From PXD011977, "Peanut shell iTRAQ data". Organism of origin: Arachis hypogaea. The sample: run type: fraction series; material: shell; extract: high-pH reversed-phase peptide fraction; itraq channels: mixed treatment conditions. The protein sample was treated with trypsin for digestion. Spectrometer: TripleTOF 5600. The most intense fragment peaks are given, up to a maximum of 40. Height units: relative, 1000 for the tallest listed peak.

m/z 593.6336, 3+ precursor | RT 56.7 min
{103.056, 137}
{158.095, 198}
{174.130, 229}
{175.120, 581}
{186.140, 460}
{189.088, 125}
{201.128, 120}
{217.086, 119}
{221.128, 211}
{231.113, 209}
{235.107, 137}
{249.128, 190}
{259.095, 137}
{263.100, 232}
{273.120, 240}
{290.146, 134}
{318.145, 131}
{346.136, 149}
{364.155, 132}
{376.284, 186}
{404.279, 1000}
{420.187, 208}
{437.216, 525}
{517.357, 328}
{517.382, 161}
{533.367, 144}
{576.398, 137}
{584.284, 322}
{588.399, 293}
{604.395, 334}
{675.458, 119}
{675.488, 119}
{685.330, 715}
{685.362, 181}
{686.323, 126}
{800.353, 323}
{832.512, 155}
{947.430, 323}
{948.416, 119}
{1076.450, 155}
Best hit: (itraq8)-VIADEFDTFFDR (confidence 75%) / something unlisted (confidence 25%)
Observed mass: 1777.879 Da
Peak annotations:
ion	m/z
y1-NH3	158.095
y1	175.120
int. FD-CO	235.107
int. FD	263.100
y2-NH3	273.120
y2	290.146
a1	376.284
b1	404.279
y3-NH3	420.187
y3	437.216
b2	517.357
y4	584.284
b3	588.399
y5	685.330
y6	800.353
y7	947.430
y8	1076.450